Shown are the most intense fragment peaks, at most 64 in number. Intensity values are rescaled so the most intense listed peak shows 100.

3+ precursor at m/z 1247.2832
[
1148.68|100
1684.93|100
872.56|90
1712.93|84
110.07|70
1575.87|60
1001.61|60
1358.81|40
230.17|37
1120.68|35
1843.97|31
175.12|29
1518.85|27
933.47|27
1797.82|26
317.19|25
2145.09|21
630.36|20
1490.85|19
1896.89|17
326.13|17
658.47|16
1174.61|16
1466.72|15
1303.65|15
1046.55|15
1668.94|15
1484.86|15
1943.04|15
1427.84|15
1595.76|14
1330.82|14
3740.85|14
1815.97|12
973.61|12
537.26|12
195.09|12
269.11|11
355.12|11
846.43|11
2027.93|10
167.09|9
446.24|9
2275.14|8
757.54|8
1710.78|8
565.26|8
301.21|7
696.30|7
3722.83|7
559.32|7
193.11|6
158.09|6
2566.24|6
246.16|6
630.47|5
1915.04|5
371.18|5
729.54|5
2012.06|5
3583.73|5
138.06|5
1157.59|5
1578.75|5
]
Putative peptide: [TMT6plex]-AK[TMT6plex]VDEFPLC[Carbamidomethyl]GHMVSDEYEQLSSEALEAAR
Probability correct: 99%
PTMs: a TMT 6/10/11-plex tag on the N-terminus, a TMT 6/10/11-plex tag on K2 and carbamidomethylation on C9
Formula: C156[13C]8H257N39[15N]2O54S2
Calculated mass: 3738.8275 Da
Precursor mass error: +0.1 ppm
Intensity explained: 91%
Bond coverage: 26 of 28
Source protein: Large ribosomal subunit protein uL16 (RPL10, P27635)
Protein's organism: Homo sapiens
Neutral mass: 3738.828 Da
Residues the ladder does not order: P7-L8, S22-E23
Ion assignments:
Imm-H	110.07
y1-17	158.09
internal GH-28	167.09
y1	175.12
internal GH	195.09
intact tag	230.17
y2	246.16
internal HM	269.11
b1	301.21
y3	317.19
internal C[Carbamidomethyl]GH	355.12
internal PLC[Carbamidomethyl]	371.18
y4	446.24
y5	559.32
internal PLC[Carbamidomethyl]GH	565.26
y6	630.36
a2	630.47
b2	658.47
internal PLC[Carbamidomethyl]GHM	696.30
a3	729.54
b3	757.54
y8	846.43
b4	872.56
y9	933.47
a5	973.61
b5	1001.61
y10	1046.55
a6	1120.68
b6	1148.68
y11-17	1157.59
y11	1174.61
y12	1303.65
a8	1330.82
b8	1358.81
y13	1466.72
a9	1490.85
b9	1518.85
b10	1575.87
y14	1595.76
a11	1684.93
y15	1710.78
b11	1712.93
y16	1797.82
a12	1815.97
b12	1843.97
y17	1896.89
a13	1915.04
b13	1943.04
b14-18	2012.06
y18	2027.93
b15	2145.09
b18	2566.24

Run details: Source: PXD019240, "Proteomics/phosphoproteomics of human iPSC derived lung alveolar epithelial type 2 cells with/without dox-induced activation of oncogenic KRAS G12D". Biological source: Homo sapiens. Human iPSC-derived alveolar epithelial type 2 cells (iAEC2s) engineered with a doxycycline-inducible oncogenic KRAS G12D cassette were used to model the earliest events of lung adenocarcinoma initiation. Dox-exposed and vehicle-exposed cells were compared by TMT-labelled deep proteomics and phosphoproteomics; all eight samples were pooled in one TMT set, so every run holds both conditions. Sample details: strain: iPSC line with NKX2-1 GFP and SFTPC tdTomato reporters; material: iPSC-derived alveolar epithelial type 2 cells; genotype: doxycycline-inducible KRAS G12D in AAVS1; extract: whole proteome; tmt mix: doxycycline vs vehicle. Enzyme used for proteolysis: trypsin. Measured on Q Exactive HF-X. The peak lists were processed by MaxQuant, which moves fragments of known charge to their 1+ m/z.